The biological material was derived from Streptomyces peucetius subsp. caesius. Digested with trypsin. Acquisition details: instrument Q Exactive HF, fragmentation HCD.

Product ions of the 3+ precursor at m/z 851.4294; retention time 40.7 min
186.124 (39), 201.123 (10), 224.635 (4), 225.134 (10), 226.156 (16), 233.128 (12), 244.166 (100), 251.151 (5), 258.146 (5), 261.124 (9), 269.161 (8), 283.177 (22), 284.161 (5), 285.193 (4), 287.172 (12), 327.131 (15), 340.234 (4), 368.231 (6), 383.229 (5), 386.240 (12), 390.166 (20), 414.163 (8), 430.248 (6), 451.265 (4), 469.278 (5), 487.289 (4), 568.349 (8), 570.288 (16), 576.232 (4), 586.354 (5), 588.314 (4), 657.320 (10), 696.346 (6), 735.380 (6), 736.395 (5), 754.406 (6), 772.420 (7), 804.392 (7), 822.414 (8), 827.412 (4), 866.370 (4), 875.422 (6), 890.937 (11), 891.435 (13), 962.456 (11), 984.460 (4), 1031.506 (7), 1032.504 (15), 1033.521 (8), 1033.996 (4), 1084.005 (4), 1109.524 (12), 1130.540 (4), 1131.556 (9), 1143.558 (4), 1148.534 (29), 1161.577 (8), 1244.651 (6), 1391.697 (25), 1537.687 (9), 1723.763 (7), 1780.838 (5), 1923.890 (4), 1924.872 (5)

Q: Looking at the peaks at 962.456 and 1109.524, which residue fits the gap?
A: The difference is 147.068, which corresponds to phenylalanine (F), residue mass 147.068.

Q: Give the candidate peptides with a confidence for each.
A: GKTVTVGEPYEPGKFSAFSPNDPK
Confidence: 99%
Other candidates: none close

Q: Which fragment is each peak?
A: 186.124 is b2; 201.123 is int TV; 226.156 is y2-H2O; 233.128 is int PY-CO; 244.166 is y2; 258.146 is int TVG; 261.124 is int PY; 269.161 is b3-H2O; 283.177 is int PGK; 287.172 is b3; 327.131 is int PND; 368.231 is b4-H2O; 386.240 is b4; 390.166 is int EPY; 414.163 is int SPND; 430.248 is int PGKF; 469.278 is b5-H2O; 487.289 is b5; 568.349 is b6-H2O; 570.288 is y5; 586.354 is b6; 588.314 is int PGKFSA; 657.320 is y6; 696.346 is y13++; 754.406 is b8-H2O; 772.420 is b8; 804.392 is y7; 875.422 is y8; 890.937 is y16++; 891.435 is y16++ M+1; 962.456 is y9; 1031.506 is b20-H2O++; 1109.524 is y10; 1143.558 is b11-H2O; 1161.577 is b11; 1391.697 is y13; 1780.838 is y16

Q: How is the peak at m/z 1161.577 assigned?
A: Identity of m/z 1161.577: b11 - the first 11 residues (GKTVTVGEPYE), charge 1+.

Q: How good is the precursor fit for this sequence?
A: The computed m/z is 851.4271; the error is therefore +2.7 ppm.

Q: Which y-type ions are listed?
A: y2, y5, y6, y7, y8, y9, y10, y13 and y16.